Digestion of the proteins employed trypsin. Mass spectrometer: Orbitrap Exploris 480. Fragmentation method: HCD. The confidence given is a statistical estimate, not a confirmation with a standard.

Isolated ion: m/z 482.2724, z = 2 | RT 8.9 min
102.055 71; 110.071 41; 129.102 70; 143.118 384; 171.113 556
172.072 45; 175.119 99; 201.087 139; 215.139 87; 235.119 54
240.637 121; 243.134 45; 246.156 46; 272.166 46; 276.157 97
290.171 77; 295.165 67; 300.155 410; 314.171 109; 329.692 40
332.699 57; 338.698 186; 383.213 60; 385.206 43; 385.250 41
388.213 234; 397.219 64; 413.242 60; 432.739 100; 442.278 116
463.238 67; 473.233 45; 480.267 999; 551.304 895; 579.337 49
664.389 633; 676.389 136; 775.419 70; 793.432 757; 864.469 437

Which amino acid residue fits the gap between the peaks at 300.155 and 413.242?
The spacing of 113.087 matches leucine or isoleucine (L/I), whose residue mass is 113.084.

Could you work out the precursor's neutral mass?
Neutral mass: 962.530 Da; formula: (m/z − 1.00728) × 2.

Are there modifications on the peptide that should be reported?
None.

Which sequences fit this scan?
VAEIAPHAR, probability 99%

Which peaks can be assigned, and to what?
- 480.27: y4
- 551.30: y5
- 793.43: y7
- 664.39: y6
- 171.11: b2
- 864.47: y8
- 300.16: b3
- 143.12: a2
- 388.21: y7-H2O²⁺
- 201.09: int. AE
- 240.64: y4²⁺
- 314.17: int. AEI
- 432.74: y8²⁺
- 175.12: y1
- 276.16: y5²⁺
- 215.14: int. EI-CO
- 102.06: immonium E
- 775.42: y7-H2O
- 463.24: y4-NH3
- 397.22: y7²⁺
- 383.21: y3
- 413.24: b4
- 332.70: y6²⁺
- 235.12: int. PH
- 246.16: y2
- 243.13: int. EI
- 385.21: int. AEIA
- 110.07: immonium H